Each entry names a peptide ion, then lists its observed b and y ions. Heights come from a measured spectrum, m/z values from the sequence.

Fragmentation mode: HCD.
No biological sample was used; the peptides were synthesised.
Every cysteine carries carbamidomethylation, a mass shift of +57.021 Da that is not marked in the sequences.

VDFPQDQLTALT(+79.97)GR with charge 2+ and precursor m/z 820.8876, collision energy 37
175.12 ... 58% = y1; 215.10 ... 89% = b2; 232.14 ... 100% = y2
597.28 ... 22% = y5; 698.32 ... 35% = y6; 811.41 ... 18% = y7
1054.49 ... 31% = y9

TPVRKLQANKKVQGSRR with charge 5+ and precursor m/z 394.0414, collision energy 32
175.12 ... 32% = y1; 238.14 ... 6% = y4²⁺; 277.50 ... 10% = y7³⁺
302.17 ... 23% = y5²⁺; 351.70 ... 100% = y6²⁺; 381.90 ... 10% = y10³⁺
415.75 ... 81% = y7²⁺; 418.25 ... 13% = y3; 424.58 ... 6% = y11³⁺
454.28 ... 6% = b4; 462.28 ... 6% = y12³⁺; 475.27 ... 10% = y4
479.80 ... 32% = y8²⁺; 504.97 ... 10% = y13³⁺; 536.82 ... 29% = y9²⁺
557.01 ... 10% = y14³⁺; 572.34 ... 35% = y10²⁺; 582.37 ... 6% = b5
590.03 ... 23% = y15³⁺; 603.33 ... 6% = y5; 636.37 ... 6% = y11²⁺
702.40 ... 3% = y6

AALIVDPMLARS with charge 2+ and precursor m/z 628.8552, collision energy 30
106.05 ... 1% = y1; 143.08 ... 7% = b2; 256.17 ... 67% = b3
262.15 ... 2% = y2; 333.19 ... 2% = y3; 337.69 ... 4% = y6²⁺
369.25 ... 20% = b4; 395.20 ... 2% = y7²⁺; 446.27 ... 2% = y4
468.32 ... 3% = b5; 577.31 ... 1% = y5; 583.34 ... 1% = b6
674.37 ... 100% = y6; 789.39 ... 38% = y7; 888.46 ... 61% = y8
1001.54 ... 20% = y9; 1114.63 ... 3% = y10

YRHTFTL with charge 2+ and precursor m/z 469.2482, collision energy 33
132.10 ... 32% = y1; 233.15 ... 100% = y2; 279.64 ... 39% = b4²⁺
320.17 ... 23% = b2; 353.18 ... 52% = b5²⁺; 403.70 ... 72% = b6²⁺
457.23 ... 32% = b3; 558.28 ... 54% = b4; 618.32 ... 9% = y5
705.35 ... 80% = b5; 806.39 ... 25% = b6

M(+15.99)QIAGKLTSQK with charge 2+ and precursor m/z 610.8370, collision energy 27
147.11 ... 12% = y1; 275.17 ... 6% = y2; 276.10 ... 62% = b2
362.20 ... 16% = y3; 389.19 ... 67% = b3; 460.22 ... 19% = b4
463.25 ... 15% = y4; 473.29 ... 7% = y9²⁺; 517.24 ... 3% = b5
537.32 ... 5% = y10²⁺; 537.78 ... 3% = b10²⁺; 576.34 ... 17% = y5
645.34 ... 3% = b6; 704.43 ... 6% = y6; 758.42 ... 6% = b7
761.45 ... 43% = y7; 832.49 ... 100% = y8; 859.47 ... 6% = b8
945.57 ... 61% = y9; 1073.63 ... 3% = y10; 1074.56 ... 7% = b10

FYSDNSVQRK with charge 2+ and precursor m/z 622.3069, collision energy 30
147.11 ... 6% = y1; 303.21 ... 6% = y2; 311.14 ... 25% = b2
398.17 ... 4% = b3; 431.27 ... 10% = y3; 467.24 ... 36% = y8²⁺
513.20 ... 4% = b4; 530.34 ... 4% = y4; 548.77 ... 39% = y9²⁺
617.37 ... 12% = y5; 731.42 ... 25% = y6; 846.44 ... 17% = y7
933.47 ... 100% = y8; 1096.54 ... 10% = y9; 1097.50 ... 4% = b9

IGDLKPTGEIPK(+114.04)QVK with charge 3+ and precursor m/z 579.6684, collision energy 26
147.11 ... 6% = y1; 171.11 ... 6% = b2; 286.14 ... 4% = b3
357.22 ... 65% = y5²⁺; 399.22 ... 4% = b4; 413.76 ... 11% = y6²⁺
456.25 ... 17% = b9²⁺; 512.79 ... 6% = b10²⁺; 605.84 ... 4% = y10²⁺
616.38 ... 4% = y4; 669.89 ... 4% = y11²⁺; 713.43 ... 100% = y5
726.43 ... 7% = y12²⁺; 746.41 ... 4% = b13²⁺; 782.44 ... 4% = b8
783.95 ... 14% = y13²⁺; 812.46 ... 55% = y14²⁺; 826.51 ... 4% = y6
911.48 ... 74% = b9; 1024.57 ... 21% = b10; 1210.68 ... 7% = y10